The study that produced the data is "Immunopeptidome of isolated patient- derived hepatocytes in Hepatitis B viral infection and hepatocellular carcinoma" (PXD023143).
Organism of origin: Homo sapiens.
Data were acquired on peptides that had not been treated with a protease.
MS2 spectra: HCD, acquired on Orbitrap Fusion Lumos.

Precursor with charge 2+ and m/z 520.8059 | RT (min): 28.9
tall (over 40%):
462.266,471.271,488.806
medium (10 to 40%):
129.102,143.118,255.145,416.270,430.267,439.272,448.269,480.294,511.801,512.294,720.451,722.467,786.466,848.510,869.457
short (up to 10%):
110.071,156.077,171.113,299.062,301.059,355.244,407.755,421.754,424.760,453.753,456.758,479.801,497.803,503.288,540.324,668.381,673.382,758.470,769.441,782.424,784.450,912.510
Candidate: KQM(+15.99)RILHV, firm
Explained intensity: 53%; Bond coverage: 5 of 7; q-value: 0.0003; Residues the ladder does not order: M3-I5
Explained peaks:
110.071 → Imm-H
255.145 → y2
424.760 → y7-CH4SO²⁺
453.753 → b7-NH3²⁺
456.758 → y7²⁺
462.266 → b7²⁺
488.806 → parent-CH4SO²⁺
511.801 → parent-H2O²⁺
512.294 → parent-NH3²⁺
673.382 → b5
720.451 → y6-CH4SO
722.467 → b6-CH4SO
758.470 → a6
769.441 → b6-NH3
784.450 → y6
786.466 → b6
848.510 → y7-CH4SO
912.510 → y7